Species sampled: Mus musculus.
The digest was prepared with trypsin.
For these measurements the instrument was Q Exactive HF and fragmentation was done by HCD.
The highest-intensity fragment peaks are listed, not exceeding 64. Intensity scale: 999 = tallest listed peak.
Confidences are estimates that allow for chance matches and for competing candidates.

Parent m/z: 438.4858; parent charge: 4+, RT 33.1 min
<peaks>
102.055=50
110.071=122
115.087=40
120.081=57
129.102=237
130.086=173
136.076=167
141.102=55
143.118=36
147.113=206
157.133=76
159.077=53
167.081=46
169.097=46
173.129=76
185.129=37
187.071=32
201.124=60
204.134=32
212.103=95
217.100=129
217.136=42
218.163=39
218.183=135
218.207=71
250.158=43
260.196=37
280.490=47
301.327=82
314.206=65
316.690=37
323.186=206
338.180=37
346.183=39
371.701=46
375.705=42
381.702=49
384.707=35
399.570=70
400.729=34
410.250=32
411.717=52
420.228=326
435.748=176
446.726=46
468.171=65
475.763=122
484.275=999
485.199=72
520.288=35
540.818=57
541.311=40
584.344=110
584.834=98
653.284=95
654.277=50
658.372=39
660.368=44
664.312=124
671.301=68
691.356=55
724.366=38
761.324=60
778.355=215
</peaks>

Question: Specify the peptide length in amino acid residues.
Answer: 17 residues long.

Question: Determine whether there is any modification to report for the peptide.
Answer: Negative.

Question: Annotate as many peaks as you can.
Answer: y1 = 147.113 | y5++ = 314.206 | y8++ = 435.748 | y9++ = 484.275 | y9+++ = 323.186 | y10++ = 540.818 | b2 = 212.103 | b5 = 485.199 | b7 = 671.301 | y1-H2O = 129.102 | y1-NH3 = 130.086 | y2-NH3 = 201.124 | y9-NH3++ = 475.763 | b5-NH3 = 468.171 | b7-H2O = 653.284 | b7-NH3 = 654.277 | int(PA-CO) = 141.102 | int(EG-CO) = 159.077 | int(PA) = 169.097 | int(EG) = 187.071 | Imm-E = 102.055

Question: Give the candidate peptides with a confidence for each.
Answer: NPSEGVSLPAGDRPRAK (prob. 99%)

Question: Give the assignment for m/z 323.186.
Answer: The peak at m/z 323.186 comes from y9+++, that is, the last 9 residues (PAGDRPRAK), charge 3+.

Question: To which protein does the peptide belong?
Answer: RNA polymerase II-associated protein 3 (Rpap3, Q9D706), residues 474 to 490.

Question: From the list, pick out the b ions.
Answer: b2, b5 and b7.

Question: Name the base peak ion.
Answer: The ion observed at m/z 484.275 is y9++. It represents the last 9 residues (PAGDRPRAK), charge 2+.